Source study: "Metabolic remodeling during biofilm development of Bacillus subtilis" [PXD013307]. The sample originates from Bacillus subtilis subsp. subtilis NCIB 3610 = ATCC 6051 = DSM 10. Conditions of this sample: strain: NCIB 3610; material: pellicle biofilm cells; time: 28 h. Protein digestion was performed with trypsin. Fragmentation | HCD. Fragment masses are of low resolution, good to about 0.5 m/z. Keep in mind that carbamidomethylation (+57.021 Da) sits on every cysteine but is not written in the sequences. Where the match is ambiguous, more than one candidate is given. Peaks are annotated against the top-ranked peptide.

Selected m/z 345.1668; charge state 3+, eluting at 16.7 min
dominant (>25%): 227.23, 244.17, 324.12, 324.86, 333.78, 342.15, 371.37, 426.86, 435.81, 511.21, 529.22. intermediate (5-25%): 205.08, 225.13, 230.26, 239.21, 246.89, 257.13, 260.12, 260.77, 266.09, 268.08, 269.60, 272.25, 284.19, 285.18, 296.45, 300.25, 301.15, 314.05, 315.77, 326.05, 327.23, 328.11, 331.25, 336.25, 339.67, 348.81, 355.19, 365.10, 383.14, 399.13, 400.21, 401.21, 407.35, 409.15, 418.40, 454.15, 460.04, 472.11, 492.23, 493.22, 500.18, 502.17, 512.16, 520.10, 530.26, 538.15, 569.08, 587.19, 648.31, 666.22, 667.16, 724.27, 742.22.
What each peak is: 284.19 [y2]; 333.78 [y6^2]; 371.37 [y3]; 407.35 [y7^2]; 435.81 [y8^2]; 472.11 [y4]; 529.22 [y5]; 530.26 [y5+i]; 648.31 [y6-H2O]; 666.22 [y6]; 667.16 [y6+i]
Assignment: YGFHGTSHK (high, 99%)
Calculated mass: 1032.4777 Da | Cleavages seen: 7 of 8